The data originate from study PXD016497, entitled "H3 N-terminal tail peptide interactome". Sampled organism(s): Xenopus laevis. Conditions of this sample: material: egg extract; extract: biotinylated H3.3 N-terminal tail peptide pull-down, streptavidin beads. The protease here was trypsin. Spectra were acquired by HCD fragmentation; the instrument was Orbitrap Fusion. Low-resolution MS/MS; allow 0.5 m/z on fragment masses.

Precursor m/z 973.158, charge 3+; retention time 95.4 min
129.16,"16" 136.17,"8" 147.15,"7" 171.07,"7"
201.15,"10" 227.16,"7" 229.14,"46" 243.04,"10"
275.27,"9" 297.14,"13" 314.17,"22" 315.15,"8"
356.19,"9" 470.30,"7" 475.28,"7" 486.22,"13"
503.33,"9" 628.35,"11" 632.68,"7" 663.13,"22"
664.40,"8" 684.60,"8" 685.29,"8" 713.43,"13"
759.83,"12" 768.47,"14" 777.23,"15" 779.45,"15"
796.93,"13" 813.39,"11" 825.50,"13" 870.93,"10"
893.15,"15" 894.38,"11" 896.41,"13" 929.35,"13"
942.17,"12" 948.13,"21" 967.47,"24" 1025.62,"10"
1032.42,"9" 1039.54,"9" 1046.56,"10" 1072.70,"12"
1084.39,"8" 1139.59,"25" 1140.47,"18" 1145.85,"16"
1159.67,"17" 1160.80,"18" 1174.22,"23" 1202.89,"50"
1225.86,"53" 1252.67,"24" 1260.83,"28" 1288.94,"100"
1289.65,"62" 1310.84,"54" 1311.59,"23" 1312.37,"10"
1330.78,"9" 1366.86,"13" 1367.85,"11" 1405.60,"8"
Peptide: GGNIGDGGGAADRVINQILTEMDGMSIKK
How sure: confident, 99%
Theoretical neutral mass: 2916.4433 Da; Intensity explained: 44%; Precursor neutral mass: 2916.452 Da
Labelled peaks:
y25++	1288.94
b15	1310.84
y23++	1202.89
b3	229.14
y10	1139.59
prec-H2O+++	967.47
y11	1252.67
y22++	1174.22
y10 M+1	1140.47
y21++	1145.85
y1-H2O	129.16
b17++ or y22-H2O+++	777.23
a6	486.22
y19-H2O++	1072.70
b8	628.35
a3	201.15
y2	275.27
b9	685.29
y4	475.28
y1	147.15